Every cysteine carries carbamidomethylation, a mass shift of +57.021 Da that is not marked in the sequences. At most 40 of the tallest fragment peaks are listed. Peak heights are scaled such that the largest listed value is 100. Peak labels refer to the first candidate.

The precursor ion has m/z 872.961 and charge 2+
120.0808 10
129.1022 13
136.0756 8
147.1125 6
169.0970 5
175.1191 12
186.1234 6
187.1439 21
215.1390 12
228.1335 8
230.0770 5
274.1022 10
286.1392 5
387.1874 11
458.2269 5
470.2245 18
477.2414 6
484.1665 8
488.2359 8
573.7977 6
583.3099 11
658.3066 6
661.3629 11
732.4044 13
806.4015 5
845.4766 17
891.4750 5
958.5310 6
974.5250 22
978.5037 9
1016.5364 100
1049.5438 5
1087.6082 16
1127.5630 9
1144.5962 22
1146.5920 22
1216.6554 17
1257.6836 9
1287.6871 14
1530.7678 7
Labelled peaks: 175.1191: y1; 274.1022: ASD internal; 387.1874: ASDL internal; 458.2269: b5; 658.3066: b7; 661.3629: y6; 732.4044: y7; 845.4766: y8; 974.5250: y9; 1087.6082: y10; 1216.6554: y11; 1287.6871: y12
Rank 1: AASDLAEIELASTNAIR
Confidence: confident, 99%
Other contenders: none found
Mods: none; Chemical formula: C73H125N21O28; Backbone bonds with an ion: 8 of 16

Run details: The enzyme used for digestion was trypsin. Precursors were fragmented using HCD.